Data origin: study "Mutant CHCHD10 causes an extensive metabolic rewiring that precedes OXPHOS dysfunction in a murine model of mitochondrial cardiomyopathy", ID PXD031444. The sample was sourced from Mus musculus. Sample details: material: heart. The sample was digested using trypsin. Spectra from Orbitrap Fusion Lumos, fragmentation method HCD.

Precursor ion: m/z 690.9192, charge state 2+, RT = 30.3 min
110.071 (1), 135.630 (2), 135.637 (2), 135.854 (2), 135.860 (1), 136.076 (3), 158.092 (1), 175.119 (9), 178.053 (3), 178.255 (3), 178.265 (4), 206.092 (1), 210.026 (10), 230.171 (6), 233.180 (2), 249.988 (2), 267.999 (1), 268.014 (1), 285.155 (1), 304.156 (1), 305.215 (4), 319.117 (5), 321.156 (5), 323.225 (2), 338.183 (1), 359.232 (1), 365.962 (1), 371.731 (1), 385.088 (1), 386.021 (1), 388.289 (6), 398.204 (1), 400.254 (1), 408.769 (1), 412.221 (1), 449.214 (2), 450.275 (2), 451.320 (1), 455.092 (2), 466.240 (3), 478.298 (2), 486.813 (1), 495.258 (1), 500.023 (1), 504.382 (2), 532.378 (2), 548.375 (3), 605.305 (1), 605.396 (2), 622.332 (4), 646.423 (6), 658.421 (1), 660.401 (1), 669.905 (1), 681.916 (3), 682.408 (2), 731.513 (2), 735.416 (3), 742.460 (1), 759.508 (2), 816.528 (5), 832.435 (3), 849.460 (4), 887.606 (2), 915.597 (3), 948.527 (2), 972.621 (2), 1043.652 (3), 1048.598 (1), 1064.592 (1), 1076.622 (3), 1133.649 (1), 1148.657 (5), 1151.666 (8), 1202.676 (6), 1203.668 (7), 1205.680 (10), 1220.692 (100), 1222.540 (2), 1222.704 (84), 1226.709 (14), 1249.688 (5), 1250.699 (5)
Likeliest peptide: K(+304.21)VNLGVGAYR, 75% / (+304.21)-KVNLGVGAYR, 20%
Organism: Mus musculus
Observed mass: 1379.824 Da
Explained peaks (first sequence): Imm-Y 136.076, y1-NH3 158.092, y1 175.119, whole tag 305.215, y2-NH3 321.156, y2 338.183, b5-NH3(2+) 400.254, b5(2+) 408.769, y4-NH3 449.214, y4 466.240, b7-NH3(2+) 478.298, b7(2+) 486.813, a2 504.382, b2 532.378, y6-NH3 605.305, y6 622.332, b3 646.423, precursor-H2O(2+) 681.916, precursor-NH3(2+) 682.408, a4 731.513, y7 735.416, b4 759.508, b5 816.528, y8-NH3 832.435, y8 849.460, a6 887.606, b6 915.597, y9 948.527, b7 972.621, b8 1043.652